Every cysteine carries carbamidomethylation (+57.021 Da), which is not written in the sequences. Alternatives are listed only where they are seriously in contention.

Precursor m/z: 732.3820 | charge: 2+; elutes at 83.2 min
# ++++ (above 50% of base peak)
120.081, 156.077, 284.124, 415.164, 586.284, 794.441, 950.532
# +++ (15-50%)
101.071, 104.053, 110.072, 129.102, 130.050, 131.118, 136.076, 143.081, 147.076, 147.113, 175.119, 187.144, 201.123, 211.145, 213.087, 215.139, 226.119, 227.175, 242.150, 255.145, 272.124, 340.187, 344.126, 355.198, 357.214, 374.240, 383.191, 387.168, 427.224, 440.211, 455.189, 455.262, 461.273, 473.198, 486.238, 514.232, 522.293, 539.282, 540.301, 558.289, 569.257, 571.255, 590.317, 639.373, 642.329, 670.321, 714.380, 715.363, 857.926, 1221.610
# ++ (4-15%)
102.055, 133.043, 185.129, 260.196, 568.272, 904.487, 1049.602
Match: MPDAVGVPIESIVH (0.99)
Modifications: none
Monoisotopic mass: 1462.7490 Da
Bonds covered: 8 of 13
Protein match: Fructose-bisphosphate aldolase (fba, A8B2U2)
Taxon: Giardia intestinalis
Termini: one end was not made by the enzyme
Fragment ions:
ion	m/z
immonium E	102.055
immonium M	104.053
immonium H	110.072
y(1)	156.077
y(2)	255.145
internal PDA	284.124
internal PIE	340.187
b(3)	344.126
internal PDAV	383.191
a(4)	387.168
b(4)	415.164
internal PDAVG	440.211
y(4)	455.262
a(5)	486.238
b(5)	514.232
internal PDAVGV	539.282
internal PIESI	540.301
b(6)	571.255
internal PIESIV	639.373
a(7)	642.329
b(7)	670.321
y(7)	794.441
y(9)	950.532
y(10)	1049.602

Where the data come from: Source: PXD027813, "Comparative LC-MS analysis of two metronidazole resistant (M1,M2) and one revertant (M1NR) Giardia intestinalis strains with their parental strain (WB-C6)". Organism of origin: Giardia lamblia ATCC 50803. Recorded for this sample: material: trophozoite cells; medium: TYI-S-33; strain: WB-C6; genotype: parental, metronidazole sensitive. The digestion used trypsin. Recorded with HCD fragmentation (instrument: Q Exactive Plus).